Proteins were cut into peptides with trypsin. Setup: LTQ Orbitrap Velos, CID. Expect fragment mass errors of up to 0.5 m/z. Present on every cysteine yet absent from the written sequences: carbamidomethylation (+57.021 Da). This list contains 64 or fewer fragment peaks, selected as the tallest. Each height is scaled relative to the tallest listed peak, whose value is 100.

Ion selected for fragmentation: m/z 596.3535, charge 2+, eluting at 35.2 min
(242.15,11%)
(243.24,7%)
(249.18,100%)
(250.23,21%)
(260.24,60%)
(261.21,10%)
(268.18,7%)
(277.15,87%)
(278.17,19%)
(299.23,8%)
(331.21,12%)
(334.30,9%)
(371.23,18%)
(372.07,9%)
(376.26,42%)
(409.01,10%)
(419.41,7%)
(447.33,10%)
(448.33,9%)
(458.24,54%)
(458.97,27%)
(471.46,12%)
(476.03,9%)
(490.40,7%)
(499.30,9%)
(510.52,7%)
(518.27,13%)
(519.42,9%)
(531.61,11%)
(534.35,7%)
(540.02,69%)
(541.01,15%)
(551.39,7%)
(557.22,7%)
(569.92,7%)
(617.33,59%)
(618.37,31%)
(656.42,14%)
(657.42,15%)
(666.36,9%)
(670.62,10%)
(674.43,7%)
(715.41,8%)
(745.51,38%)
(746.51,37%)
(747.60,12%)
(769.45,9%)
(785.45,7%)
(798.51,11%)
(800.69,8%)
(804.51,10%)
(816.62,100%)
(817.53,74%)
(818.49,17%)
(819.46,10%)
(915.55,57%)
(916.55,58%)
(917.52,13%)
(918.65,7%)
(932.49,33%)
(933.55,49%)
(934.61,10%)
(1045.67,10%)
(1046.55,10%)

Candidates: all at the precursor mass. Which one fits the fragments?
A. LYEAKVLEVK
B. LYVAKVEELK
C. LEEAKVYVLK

B

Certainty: very high
Fragment assignments: 816.62 y7, 249.18 a2, 277.15 b2, 540.02 y9 2+, 260.24 y2, 617.33 y5, 915.55 y8, 458.24 y8 2+, 376.26 b3, 745.51 y6, 932.49 b8, 618.37 y5 isotope, 371.23 y3-H2O, 657.42 b6-NH3, 656.42 b6-H2O, 518.27 y4, 242.15 y2-H2O, 798.51 y7-H2O, 409.01 y7 2+, 447.33 b4, 1045.67 b9, 785.45 b7-H2O, 419.41 a4, 674.43 b6, 557.22 b5-H2O